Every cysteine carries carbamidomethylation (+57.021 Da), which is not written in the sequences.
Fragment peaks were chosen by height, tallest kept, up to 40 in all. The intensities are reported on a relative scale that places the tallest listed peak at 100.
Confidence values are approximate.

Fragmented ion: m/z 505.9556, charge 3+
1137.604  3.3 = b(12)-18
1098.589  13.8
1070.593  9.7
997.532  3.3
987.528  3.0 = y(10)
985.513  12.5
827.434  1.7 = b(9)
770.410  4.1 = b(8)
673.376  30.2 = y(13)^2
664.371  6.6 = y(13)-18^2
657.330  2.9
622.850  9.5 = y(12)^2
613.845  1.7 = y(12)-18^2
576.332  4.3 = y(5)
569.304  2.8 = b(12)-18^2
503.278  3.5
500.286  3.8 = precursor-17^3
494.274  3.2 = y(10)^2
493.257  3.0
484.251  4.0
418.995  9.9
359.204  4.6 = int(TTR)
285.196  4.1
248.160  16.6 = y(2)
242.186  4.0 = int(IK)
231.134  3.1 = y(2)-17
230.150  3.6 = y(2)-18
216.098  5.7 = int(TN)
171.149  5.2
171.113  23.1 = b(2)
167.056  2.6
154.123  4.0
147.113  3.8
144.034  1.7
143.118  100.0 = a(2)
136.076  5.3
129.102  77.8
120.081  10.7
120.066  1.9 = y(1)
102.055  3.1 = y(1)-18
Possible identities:
1) GLTTRPGSGLTNIKT - high
Modifications: none
Molecular formula: C64H114N20O22
Theoretical neutral mass: 1514.8417 Da
Backbone bonds with an ion: 8 of 14
Source protein: Amyloid-beta precursor protein (App, P12023)
Residues: 649-663
Taxon: Mus musculus
Measured neutral mass: 1514.845 Da

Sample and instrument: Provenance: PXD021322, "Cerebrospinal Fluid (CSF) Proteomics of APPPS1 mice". The origin of the sample is Mus musculus. Peptides were generated by digestion with trypsin. The fragmentation method was HCD, and the measurements were made on Q Exactive.